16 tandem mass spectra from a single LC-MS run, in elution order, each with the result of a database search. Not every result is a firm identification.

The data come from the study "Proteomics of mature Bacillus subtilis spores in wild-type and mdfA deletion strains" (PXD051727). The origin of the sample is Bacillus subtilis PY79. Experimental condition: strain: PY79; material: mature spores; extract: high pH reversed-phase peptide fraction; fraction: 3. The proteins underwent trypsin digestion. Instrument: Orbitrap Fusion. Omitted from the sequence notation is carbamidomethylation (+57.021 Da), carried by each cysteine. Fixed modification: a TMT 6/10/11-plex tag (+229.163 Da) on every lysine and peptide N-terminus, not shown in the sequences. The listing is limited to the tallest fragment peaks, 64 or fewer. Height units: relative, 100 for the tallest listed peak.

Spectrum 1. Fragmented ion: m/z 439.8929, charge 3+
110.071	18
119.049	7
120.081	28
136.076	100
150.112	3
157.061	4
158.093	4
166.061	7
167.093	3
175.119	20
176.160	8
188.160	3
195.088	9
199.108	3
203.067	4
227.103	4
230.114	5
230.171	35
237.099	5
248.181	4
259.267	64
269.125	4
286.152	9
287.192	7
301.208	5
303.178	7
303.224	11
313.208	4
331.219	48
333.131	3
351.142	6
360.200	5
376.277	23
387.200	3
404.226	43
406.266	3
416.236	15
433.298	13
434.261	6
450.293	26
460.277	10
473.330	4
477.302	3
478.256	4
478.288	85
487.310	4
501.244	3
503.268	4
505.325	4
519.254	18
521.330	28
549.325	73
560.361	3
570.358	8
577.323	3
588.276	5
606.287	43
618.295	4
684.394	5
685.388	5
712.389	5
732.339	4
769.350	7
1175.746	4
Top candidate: TFAYSDTQR (0.99)
Bond coverage: 8 of 8
Source protein: Catalase X (katX, P94377)
Position in protein: 368-376
Taxon: Bacillus subtilis
Residues whose order the peaks leave open: none
Peak identities:
- imm(F), 120.081
- imm(Y), 136.076
- y1-NH3, 158.093
- y1, 175.119
- SD internal, 203.067
- TQ internal, 230.114
- tag ion, 230.171
- y2-NH3, 286.152
- y2, 303.178
- a1, 303.224
- b1, 331.219
- y3-NH3, 387.200
- y3, 404.226
- a2, 450.293
- b2-H2O, 460.277
- b2, 478.288
- y4-H2O, 501.244
- y4, 519.254
- a3, 521.330
- b3, 549.325
- y5-H2O, 588.276
- y5, 606.287
- a4, 684.394
- b4, 712.389
- y6, 769.350

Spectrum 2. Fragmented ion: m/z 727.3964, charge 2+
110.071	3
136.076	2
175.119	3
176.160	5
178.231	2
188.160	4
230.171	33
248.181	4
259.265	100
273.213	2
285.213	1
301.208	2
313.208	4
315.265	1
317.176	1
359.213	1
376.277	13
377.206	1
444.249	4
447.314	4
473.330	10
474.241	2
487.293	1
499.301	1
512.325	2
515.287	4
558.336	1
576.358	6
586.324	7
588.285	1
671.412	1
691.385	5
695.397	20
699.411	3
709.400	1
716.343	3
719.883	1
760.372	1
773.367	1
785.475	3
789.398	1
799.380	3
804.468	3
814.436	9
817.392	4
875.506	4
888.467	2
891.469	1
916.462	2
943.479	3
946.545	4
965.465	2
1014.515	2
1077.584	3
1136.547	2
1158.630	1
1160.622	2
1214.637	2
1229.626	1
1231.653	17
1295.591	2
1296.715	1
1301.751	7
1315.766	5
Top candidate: M(+15.99)MAAIDEAK (0.90)
Bond coverage: 8 of 8
Source protein: Chorismate synthase (aroC, P31104)
Position in protein: 202-210
Taxon: Bacillus subtilis
Residues whose order the peaks leave open: none
Peak identities:
- tag ion, 230.171
- y1, 376.277
- b1, 377.206
- b2-CH4SO, 444.249
- y2, 447.314
- b3-CH4SO, 515.287
- y3, 576.358
- b4-CH4SO, 586.324
- y4, 691.385
- precursor-CH4SO++, 695.397
- b5-CH4SO, 699.411
- y5, 804.468
- b6-CH4SO, 814.436
- y6, 875.506
- b7-CH4SO, 943.479
- y7, 946.545
- b8-CH4SO, 1014.515
- y8, 1077.584
Another precursor seems to contribute: EDNQTVYGMQPSQPK, charge 3, m/z 727.37; its peaks: y2 473.330, b2 474.241, b3 588.285, b4 716.343, y5 785.475, b5 817.392, b6 916.462, b8 1136.547

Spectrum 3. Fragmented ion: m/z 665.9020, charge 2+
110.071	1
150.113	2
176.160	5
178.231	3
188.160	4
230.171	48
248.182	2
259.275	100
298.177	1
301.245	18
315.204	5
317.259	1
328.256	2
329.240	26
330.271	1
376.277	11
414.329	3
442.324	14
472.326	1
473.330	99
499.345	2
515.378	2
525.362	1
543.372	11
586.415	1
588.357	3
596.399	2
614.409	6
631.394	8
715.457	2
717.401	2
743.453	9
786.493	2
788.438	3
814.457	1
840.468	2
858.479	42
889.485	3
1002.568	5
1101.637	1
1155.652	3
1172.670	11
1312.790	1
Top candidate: VLTAEDPK (0.99)
Bond coverage: 7 of 7
Source protein: Electron transfer flavoprotein subunit alpha (etfA, P94551)
Position in protein: 60-67
Taxon: Bacillus subtilis
Residues whose order the peaks leave open: none
Peak identities:
- tag ion, 230.171
- a1, 301.245
- b1, 329.240
- y1, 376.277
- a2, 414.329
- b2, 442.324
- y2, 473.330
- a3, 515.378
- b3-H2O, 525.362
- b3, 543.372
- a4, 586.415
- y3, 588.357
- b4-H2O, 596.399
- b4, 614.409
- a5, 715.457
- y4, 717.401
- b5, 743.453
- y5, 788.438
- b6-H2O, 840.468
- b6, 858.479
- y6, 889.485
- y7, 1002.568

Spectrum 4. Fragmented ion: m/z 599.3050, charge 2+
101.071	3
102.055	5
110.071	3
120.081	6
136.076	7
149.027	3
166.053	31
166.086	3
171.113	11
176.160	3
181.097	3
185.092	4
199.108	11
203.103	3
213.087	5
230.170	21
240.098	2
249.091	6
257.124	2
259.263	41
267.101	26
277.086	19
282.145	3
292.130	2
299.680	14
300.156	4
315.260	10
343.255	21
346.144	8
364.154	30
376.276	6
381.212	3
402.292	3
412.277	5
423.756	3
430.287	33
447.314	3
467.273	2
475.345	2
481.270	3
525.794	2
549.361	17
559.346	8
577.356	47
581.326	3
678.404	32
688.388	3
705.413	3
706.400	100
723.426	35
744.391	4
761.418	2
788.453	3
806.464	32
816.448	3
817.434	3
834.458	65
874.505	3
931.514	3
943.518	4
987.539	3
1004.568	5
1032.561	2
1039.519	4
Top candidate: LSFEQPTM(+15.99) (0.99)
Bond coverage: 7 of 7
Source protein: Ribosome biogenesis GTPase A (rbgA, O31743)
Position in protein: 275-282
Taxon: Bacillus subtilis
Residues whose order the peaks leave open: none
Peak identities:
- imm(Q), 101.071
- imm(E), 102.055
- imm(F), 120.081
- y1, 166.053
- PT-CO internal, 171.113
- PT-H2O internal, 181.097
- PT internal, 199.108
- y2-CH4SO, 203.103
- tag ion, 230.170
- y2-H2O, 249.091
- y2, 267.101
- y3-CH4SO, 300.156
- a1, 315.260
- b1, 343.255
- y3-H2O, 346.144
- y3, 364.154
- a2, 402.292
- b2-H2O, 412.277
- b2, 430.287
- a3, 549.361
- b3-H2O, 559.346
- b3, 577.356
- a4, 678.404
- b4-H2O, 688.388
- b4, 706.400
- a5, 806.464
- b5-H2O, 816.448
- b5-NH3, 817.434
- b5, 834.458
- b6, 931.514
- a7, 1004.568
- b7, 1032.561

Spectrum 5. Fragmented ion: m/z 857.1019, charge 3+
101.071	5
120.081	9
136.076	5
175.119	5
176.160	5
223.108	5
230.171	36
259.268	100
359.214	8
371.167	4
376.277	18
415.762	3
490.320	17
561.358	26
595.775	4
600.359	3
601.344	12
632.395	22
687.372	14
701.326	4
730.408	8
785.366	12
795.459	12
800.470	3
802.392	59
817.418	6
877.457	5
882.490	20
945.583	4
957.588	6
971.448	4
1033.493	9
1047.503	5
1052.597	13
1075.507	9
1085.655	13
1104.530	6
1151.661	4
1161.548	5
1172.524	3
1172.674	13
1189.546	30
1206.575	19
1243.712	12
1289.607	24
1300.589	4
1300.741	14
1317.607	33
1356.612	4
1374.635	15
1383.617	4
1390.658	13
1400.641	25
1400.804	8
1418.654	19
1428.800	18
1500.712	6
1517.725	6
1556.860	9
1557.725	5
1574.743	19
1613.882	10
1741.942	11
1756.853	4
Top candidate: ERGDDWSNQTVGISYAANK (0.90)
Bond coverage: 14 of 18
Source protein: DegV domain-containing protein YitS (yitS, P70945)
Position in protein: 221-239
Taxon: Bacillus subtilis
Residues whose order the peaks leave open: R2-D5, W6-S7
Peak identities:
- imm(Q), 101.071
- imm(Y), 136.076
- tag ion, 230.171
- b1, 359.214
- y1, 376.277
- y2, 490.320
- y3, 561.358
- y4, 632.395
- b5-NH3, 785.366
- y5, 795.459
- b5, 802.392
- y6, 882.490
- b6-NH3, 971.448
- a7, 1047.503
- y8, 1052.597
- b7, 1075.507
- y9, 1151.661
- a8, 1161.548
- b8-NH3, 1172.524
- b8, 1189.546
- a9, 1289.607
- b9-NH3, 1300.589
- b9, 1317.607
- a10, 1390.658
- b10-H2O, 1400.641
- b10, 1418.654
- b11, 1517.725
- b12-NH3, 1557.725
- b12, 1574.743
- b14-H2O, 1756.853
Another precursor seems to contribute: KQNQQSAGQQGQFGTEFASETDAQQVR, charge 4, m/z 857.44; its peaks: y1 175.119, y5 601.344, y7 817.418, b4 957.588, y9 1033.493, b5 1085.655, y10 1104.530, b7 1243.712, b8 1300.741, b9 1428.800, b10 1556.860, b11 1613.882, b12 1741.942

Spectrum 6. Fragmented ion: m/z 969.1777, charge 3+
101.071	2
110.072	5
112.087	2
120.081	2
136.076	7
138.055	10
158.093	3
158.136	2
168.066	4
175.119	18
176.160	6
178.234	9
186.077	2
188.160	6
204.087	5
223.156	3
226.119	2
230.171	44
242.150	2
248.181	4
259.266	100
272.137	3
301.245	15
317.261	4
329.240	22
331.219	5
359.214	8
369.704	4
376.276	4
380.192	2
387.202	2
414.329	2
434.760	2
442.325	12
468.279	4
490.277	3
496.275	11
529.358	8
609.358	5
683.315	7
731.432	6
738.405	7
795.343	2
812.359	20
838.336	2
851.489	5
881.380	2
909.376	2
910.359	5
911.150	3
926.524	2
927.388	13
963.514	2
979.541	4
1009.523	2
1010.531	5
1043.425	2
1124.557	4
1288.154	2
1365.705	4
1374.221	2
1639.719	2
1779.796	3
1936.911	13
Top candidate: EHIELQFATYNTEAEKRPDR (0.90)
Bond coverage: 8 of 19
Source protein: NADH dehydrogenase-like protein YumB (yumB, O05267)
Position in protein: 139-158
Taxon: Bacillus subtilis
Residues whose order the peaks leave open: F7-R17, P18-D19
Peak identities:
- imm(Q), 101.071
- imm(H), 110.072
- imm(R-NH3), 112.087
- imm(F), 120.081
- imm(Y), 136.076
- y1-NH3, 158.093
- y1, 175.119
- tag ion, 230.171
- y2-H2O, 272.137
- a1, 331.219
- b1, 359.214
- b4++, 369.704
- HIE internal, 380.192
- y3, 387.202
- a2, 468.279
- b6++, 490.277
- b2, 496.275
- b3, 609.358
- b4, 738.405
- b5, 851.489
- precursor-NH3+++, 963.514
- b6, 979.541

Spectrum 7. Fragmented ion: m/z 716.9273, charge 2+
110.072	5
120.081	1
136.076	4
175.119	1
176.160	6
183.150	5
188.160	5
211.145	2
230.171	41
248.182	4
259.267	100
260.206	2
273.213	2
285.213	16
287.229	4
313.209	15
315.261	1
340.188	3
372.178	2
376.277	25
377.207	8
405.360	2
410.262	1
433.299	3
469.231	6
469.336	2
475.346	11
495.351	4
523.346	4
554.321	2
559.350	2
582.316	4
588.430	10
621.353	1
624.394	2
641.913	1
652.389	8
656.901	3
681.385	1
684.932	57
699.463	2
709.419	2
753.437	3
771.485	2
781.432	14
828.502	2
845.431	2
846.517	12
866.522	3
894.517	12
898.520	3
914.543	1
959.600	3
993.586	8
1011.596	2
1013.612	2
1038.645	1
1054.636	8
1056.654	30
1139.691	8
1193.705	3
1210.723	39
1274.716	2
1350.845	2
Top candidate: M(+15.99)PIEELVK (0.99)
Bond coverage: 6 of 7
Source protein: Uncharacterized protein YqjE (yqjE, P54542)
Position in protein: 350-357
Taxon: Bacillus subtilis
Residues whose order the peaks leave open: none
Peak identities:
- tag ion, 230.171
- PIE internal, 340.188
- IEE internal, 372.178
- y1, 376.277
- b1, 377.207
- b2-CH4SO, 410.262
- PIEE internal, 469.231
- y2, 475.346
- b3-CH4SO, 523.346
- a3, 559.350
- PIEEL internal, 582.316
- y3, 588.430
- b4-CH4SO, 652.389
- PIEELV internal, 681.385
- precursor-CH4SO++, 684.932
- y4-H2O, 699.463
- b5-CH4SO, 781.432
- y5-H2O, 828.502
- b5, 845.431
- y5, 846.517
- b6-CH4SO, 894.517
- y6, 959.600
- b7-CH4SO, 993.586
- y7-H2O, 1038.645
- y7, 1056.654

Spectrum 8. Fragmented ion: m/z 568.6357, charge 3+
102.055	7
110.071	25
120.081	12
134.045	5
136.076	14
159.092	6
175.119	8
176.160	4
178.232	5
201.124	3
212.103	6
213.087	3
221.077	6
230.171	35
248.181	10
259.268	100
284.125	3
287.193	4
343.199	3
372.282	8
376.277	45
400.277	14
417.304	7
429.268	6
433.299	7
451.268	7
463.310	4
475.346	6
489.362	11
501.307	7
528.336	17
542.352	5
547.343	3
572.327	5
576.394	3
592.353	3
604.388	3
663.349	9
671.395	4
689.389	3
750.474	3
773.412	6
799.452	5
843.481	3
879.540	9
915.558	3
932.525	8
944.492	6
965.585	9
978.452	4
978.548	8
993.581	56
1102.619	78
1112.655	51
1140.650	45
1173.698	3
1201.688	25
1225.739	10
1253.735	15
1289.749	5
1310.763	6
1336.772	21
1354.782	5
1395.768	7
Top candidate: KYENFLTESD (0.99)
Bond coverage: 7 of 9
Source protein: Glycerol uptake operon antiterminator regulatory protein (glpP, P30300)
Position in protein: 183-192
Taxon: Bacillus subtilis
Residues whose order the peaks leave open: K1-E3
Peak identities:
- imm(E), 102.055
- imm(F), 120.081
- y1, 134.045
- imm(Y), 136.076
- y2, 221.077
- tag ion, 230.171
- b3, 879.540
- a4, 965.585
- b4, 993.581
- a5, 1112.655
- b5, 1140.650
- a6, 1225.739
- b6, 1253.735
- b7-H2O, 1336.772
- b7, 1354.782

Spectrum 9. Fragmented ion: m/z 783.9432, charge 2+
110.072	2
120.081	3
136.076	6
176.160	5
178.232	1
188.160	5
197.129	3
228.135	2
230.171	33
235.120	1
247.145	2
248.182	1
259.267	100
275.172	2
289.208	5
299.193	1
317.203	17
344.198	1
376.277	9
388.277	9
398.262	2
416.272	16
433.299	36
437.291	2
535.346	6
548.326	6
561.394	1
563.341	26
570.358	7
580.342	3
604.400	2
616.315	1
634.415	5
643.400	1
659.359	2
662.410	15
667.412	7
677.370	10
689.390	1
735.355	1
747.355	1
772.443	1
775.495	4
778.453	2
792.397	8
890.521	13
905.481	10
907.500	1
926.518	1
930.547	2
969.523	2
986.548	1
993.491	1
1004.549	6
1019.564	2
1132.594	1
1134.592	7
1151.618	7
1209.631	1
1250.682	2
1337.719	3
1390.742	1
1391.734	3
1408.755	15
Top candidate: QFDDTLLEK (0.55)
Peak identities:
- imm(F), 120.081
- tag ion, 230.171
- y1, 376.277
- b4, 735.355
- y6-NH3, 930.547

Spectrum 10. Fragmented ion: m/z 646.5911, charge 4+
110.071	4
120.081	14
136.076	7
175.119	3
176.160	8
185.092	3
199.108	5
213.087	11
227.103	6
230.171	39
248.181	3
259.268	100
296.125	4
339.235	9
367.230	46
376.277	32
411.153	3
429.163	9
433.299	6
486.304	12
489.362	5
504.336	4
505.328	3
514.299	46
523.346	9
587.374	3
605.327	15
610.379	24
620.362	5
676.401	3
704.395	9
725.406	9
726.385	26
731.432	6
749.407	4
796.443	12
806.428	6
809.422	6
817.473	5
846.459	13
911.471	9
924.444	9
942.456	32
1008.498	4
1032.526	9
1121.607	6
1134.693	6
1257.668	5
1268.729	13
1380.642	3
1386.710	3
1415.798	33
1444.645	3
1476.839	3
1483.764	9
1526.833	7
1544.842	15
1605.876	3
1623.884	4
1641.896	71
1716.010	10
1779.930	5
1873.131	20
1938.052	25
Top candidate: HFPDTDPEFKDADSFK (0.99)
Bond coverage: 13 of 15
Source protein: 2-C-methyl-D-erythritol 2,4-cyclodiphosphate synthase (ispF, Q06756)
Position in protein: 61-76
Taxon: Bacillus subtilis
Residues whose order the peaks leave open: P3-D4, T5-D6
Peak identities:
- imm(H), 110.071
- imm(F), 120.081
- PD-CO internal, 185.092
- PE-CO internal, 199.108
- PD internal, 213.087
- PE internal, 227.103
- tag ion, 230.171
- a1, 339.235
- b1, 367.230
- y1, 376.277
- PDTD internal, 429.163
- a2, 486.304
- b2, 514.299
- y2, 523.346
- y3, 610.379
- FKD internal, 620.362
- y4, 725.406
- b4, 726.385
- PEFK internal, 731.432
- EFKD internal, 749.407
- y5, 796.443
- b5-H2O, 809.422
- PEFKD internal, 846.459
- y6, 911.471
- b6-H2O, 924.444
- b6, 942.456
- y7, 1268.729
- y8, 1415.798
- y9-H2O, 1526.833
- y9, 1544.842
- y10-H2O, 1623.884
- y10, 1641.896

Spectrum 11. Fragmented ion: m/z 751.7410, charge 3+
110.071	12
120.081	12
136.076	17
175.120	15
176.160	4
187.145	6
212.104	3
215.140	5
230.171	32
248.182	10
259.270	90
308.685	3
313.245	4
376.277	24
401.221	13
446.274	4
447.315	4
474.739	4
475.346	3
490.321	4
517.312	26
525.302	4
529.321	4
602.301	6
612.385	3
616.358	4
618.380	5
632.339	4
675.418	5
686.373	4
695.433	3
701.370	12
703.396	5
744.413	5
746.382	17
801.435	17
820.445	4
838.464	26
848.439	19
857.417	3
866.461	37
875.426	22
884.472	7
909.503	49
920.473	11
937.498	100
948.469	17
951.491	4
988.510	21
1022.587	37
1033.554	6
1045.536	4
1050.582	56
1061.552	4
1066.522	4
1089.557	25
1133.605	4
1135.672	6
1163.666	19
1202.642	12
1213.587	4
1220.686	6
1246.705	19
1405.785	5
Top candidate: RTESYAILTLENDAATVR at M+1 (0.90)
Bond coverage: 13 of 17
Residues whose order the peaks leave open: R1-E3, A15-V17
Peak identities:
- imm(Y), 136.076
- y1, 175.120
- LT-CO internal, 187.145
- LT internal, 215.140
- tag ion, 230.171
- b3++, 308.685
- y4, 446.274
- y5, 517.312
- b3, 616.358
- y6, 632.339
- b4-NH3, 686.373
- b4, 703.396
- y7, 746.382
- a5, 838.464
- y8-H2O, 857.417
- b5, 866.461
- y8, 875.426
- a6, 909.503
- b6-NH3, 920.473
- b6, 937.498
- y9, 988.510
- a7, 1022.587
- b7-NH3, 1033.554
- b7, 1050.582
- y10, 1089.557
- a8, 1135.672
- b8, 1163.666
- y11, 1202.642
- b9-H2O, 1246.705

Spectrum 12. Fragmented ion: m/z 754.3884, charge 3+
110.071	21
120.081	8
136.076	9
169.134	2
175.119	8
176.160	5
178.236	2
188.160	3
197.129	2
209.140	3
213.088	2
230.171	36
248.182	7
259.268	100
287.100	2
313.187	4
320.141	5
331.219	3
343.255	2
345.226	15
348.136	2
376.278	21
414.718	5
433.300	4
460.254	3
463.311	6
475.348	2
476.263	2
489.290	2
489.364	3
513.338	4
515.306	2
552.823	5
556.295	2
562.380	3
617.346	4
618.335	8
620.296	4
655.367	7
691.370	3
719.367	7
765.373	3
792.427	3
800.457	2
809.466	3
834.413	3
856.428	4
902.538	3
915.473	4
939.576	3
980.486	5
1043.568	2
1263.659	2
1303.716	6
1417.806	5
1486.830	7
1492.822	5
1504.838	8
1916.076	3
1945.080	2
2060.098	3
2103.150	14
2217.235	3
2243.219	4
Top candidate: TSAEM(+15.99)VDWYEELVSK (0.90)
Bond coverage: 7 of 14
Source protein: Enolase (eno, P37869)
Position in protein: 266-280
Taxon: Bacillus subtilis
Residues whose order the peaks leave open: S2-A3, V6-L12
Peak identities:
- imm(Y), 136.076
- tag ion, 230.171
- b1, 331.219
- y1, 376.278
- y2, 463.311
- b3, 489.290
- y3, 562.380
- b4, 618.335
- b5, 765.373
- b7-CH4SO, 915.473

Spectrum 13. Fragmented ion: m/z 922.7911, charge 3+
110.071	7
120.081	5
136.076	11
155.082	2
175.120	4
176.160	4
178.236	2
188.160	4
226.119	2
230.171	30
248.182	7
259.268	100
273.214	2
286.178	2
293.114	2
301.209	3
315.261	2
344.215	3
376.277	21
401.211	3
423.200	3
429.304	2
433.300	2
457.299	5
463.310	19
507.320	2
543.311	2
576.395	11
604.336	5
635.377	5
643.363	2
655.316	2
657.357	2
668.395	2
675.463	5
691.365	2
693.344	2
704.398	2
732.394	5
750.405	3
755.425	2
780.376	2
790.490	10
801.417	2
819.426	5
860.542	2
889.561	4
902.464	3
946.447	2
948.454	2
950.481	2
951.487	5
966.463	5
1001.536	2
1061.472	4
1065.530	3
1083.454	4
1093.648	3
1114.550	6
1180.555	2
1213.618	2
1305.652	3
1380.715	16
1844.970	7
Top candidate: NIM(+15.99)QSM(+15.99)VDNSYEGFVDVISK (0.90)
Bond coverage: 15 of 19
Source protein: Putative signal peptide peptidase SppA (sppA, O34525)
Position in protein: 214-233
Taxon: Bacillus subtilis
Residues whose order the peaks leave open: N9-E12, G13-F14
Peak identities:
- imm(F), 120.081
- imm(Y), 136.076
- tag ion, 230.171
- b1, 344.215
- y1, 376.277
- a2, 429.304
- b2, 457.299
- y2, 463.310
- y3, 576.395
- b3, 604.336
- b4-CH4SO, 668.395
- y4, 675.463
- a4, 704.398
- b4, 732.394
- b5-CH4SO, 755.425
- y5, 790.490
- b5-H2O, 801.417
- b5, 819.426
- y6, 889.561
- b6-CH4SO, 902.464
- b6-H2O, 948.454
- b6, 966.463
- b7-CH4SO, 1001.536
- b7, 1065.530
- y8, 1093.648
- b8, 1180.555

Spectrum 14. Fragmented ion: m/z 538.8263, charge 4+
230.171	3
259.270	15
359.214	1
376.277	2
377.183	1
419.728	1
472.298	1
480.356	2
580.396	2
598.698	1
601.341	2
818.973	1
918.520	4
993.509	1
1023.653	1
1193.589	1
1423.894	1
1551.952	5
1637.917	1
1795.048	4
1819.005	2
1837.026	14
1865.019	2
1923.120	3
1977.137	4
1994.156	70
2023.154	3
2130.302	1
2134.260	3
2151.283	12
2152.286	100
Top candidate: EITPFM(+15.99)NDLIKK (0.90)
Bond coverage: 4 of 11
Source protein: Lipoteichoic acid synthase-like YvgJ (yvgJ, O32206)
Position in protein: 266-277
Taxon: Bacillus subtilis
Residues whose order the peaks leave open: T3-D8, L9-K11
Peak identities:
- tag ion, 230.171
- b1, 359.214
- y1, 376.277
- b2, 472.298
- y4++, 480.356
- y11+++, 598.698

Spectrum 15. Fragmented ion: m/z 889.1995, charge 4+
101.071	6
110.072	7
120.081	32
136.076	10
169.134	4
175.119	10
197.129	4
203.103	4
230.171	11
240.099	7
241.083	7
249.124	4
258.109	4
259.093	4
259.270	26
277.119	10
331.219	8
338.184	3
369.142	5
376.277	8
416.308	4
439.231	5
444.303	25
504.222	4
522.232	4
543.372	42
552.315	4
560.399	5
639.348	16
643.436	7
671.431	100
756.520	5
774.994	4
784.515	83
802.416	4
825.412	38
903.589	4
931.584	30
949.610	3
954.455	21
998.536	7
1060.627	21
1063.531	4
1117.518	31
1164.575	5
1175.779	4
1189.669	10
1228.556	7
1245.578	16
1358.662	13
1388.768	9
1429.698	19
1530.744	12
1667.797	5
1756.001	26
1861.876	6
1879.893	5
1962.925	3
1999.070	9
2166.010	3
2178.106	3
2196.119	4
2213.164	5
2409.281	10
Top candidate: TIVQLFEEQAANTPDHTALQYEGESLTYR (0.99)
Bond coverage: 23 of 28
Source protein: Surfactin synthase subunit 1 (srfAA, P27206)
Position in protein: 1506-1534
Taxon: Bacillus subtilis
Residues whose order the peaks leave open: Q9-A10, A11-T13, P14-D15, G23-E24
Peak identities:
- imm(Q), 101.071
- imm(H), 110.072
- imm(F), 120.081
- imm(Y), 136.076
- y1, 175.119
- tag ion, 230.171
- EQ-H2O internal, 240.099
- EE-H2O internal, 241.083
- FE-CO internal, 249.124
- EQ internal, 258.109
- EE internal, 259.093
- FE internal, 277.119
- b1, 331.219
- y2, 338.184
- a2, 416.308
- y3, 439.231
- b2, 444.303
- PDHTA internal, 522.232
- b3, 543.372
- y4, 552.315
- y5, 639.348
- a4, 643.436
- b4, 671.431
- a5, 756.520
- b5, 784.515
- y7, 825.412
- a6, 903.589
- b6, 931.584
- y8, 954.455
- b7, 1060.627
- y9, 1117.518
- b8, 1189.669
- y10-NH3, 1228.556
- y10, 1245.578
- y11, 1358.662
- b10, 1388.768
- y12, 1429.698
- y13, 1530.744
- y14, 1667.797
- y16-H2O, 1861.876
- y16, 1879.893
- y17-H2O, 1962.925
- y19, 2166.010
- b18-H2O, 2178.106
- b18, 2196.119

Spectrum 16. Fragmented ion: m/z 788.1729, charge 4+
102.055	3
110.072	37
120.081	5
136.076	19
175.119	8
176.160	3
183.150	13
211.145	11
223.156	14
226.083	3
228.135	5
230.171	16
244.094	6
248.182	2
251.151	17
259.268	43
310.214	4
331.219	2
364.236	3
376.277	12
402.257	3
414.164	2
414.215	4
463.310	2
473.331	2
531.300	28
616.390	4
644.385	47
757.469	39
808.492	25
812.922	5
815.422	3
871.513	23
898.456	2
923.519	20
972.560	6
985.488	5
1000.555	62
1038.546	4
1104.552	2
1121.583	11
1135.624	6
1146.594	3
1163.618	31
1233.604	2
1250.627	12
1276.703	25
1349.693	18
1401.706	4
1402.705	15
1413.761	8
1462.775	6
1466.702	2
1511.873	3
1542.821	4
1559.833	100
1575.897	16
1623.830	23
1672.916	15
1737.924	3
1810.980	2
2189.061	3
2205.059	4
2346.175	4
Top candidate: TAEIINEYLHLPIVEM(+15.99)DDFKER (0.99)
Bond coverage: 15 of 21
Source protein: Uncharacterized phosphatase PhoE (phoE, O07617)
Position in protein: 62-83
Taxon: Bacillus subtilis
Residues whose order the peaks leave open: P12-M16, F19-E21
Peak identities:
- imm(E), 102.055
- imm(H), 110.072
- imm(F), 120.081
- imm(Y), 136.076
- y1, 175.119
- LP-CO internal, 183.150
- LP internal, 211.145
- LH-CO internal, 223.156
- NE-H2O internal, 226.083
- IN internal, 228.135
- tag ion, 230.171
- NE internal, 244.094
- LH internal, 251.151
- PIV internal, 310.214
- b1, 331.219
- LHL internal, 364.236
- b2, 402.257
- YLH internal, 414.215
- b3, 531.300
- a4, 616.390
- b4, 644.385
- b5, 757.469
- y4, 808.492
- b6, 871.513
- y5, 923.519
- a7, 972.560
- b7, 1000.555
- y6, 1038.546
- y7-CH4SO, 1121.583
- a8, 1135.624
- b8-NH3, 1146.594
- b8, 1163.618
- y8-CH4SO, 1250.627
- b9, 1276.703
- y9-CH4SO, 1349.693
- b10, 1413.761
- y10-CH4SO, 1462.775
- y11-CH4SO, 1559.833
- y11, 1623.830
- y12-CH4SO, 1672.916